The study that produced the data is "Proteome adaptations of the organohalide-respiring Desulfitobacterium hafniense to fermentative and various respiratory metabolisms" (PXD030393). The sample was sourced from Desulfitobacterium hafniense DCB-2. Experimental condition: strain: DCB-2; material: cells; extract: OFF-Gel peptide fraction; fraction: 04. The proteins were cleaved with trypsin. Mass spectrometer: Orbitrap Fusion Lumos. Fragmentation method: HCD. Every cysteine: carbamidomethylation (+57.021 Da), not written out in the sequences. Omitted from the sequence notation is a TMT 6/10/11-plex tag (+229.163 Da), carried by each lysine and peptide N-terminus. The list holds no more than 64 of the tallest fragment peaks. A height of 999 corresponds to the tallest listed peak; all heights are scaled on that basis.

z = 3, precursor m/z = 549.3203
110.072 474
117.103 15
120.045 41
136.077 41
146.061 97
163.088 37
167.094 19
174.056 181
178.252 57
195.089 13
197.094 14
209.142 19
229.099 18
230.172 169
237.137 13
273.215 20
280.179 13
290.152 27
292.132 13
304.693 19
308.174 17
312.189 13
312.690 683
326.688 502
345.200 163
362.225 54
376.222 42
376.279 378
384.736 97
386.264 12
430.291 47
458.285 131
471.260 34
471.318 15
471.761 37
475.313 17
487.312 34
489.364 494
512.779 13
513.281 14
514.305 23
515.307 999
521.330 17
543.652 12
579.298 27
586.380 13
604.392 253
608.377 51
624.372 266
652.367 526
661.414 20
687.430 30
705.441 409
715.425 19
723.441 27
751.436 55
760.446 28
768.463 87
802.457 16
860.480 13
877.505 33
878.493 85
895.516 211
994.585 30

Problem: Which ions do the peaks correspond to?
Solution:
376.279 y1
489.364 y2
604.392 y3
705.441 y4
895.516 y5
994.585 y6
345.200 b1
458.285 b2
515.307 b3
652.367 b4
326.688 b4++
751.436 b5
376.222 b5++
471.260 b6++
579.298 b8++
586.380 y3-H2O
687.430 y4-H2O
877.505 y5-H2O
878.493 y5-NH3
512.779 b7-H2O++
430.291 a2
487.312 a3
624.372 a4
723.441 a5
167.094 internal-GH-CO
195.089 internal-GH
209.142 internal-HV-CO
237.137 internal-HV
290.152 internal-VW[+3.9949]
292.132 internal-W[+3.9949]T
308.174 internal-LGH
110.072 imm H
230.172 intact tag
471.761 b6++ iso1
513.281 b7-H2O++ iso1

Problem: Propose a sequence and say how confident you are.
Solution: {"DLGHVW[+3.9949]TDIK": "90%"}

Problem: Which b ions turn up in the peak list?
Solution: b1, b2, b3, b4, b5, b6 and b8.

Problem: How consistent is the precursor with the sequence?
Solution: +9.1 ppm, based on a calculated m/z of 549.3153.

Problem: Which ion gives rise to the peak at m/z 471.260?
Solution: At m/z 471.260 the ion is b6++, which denotes the first 6 residues (DLGHVW), charge 2+.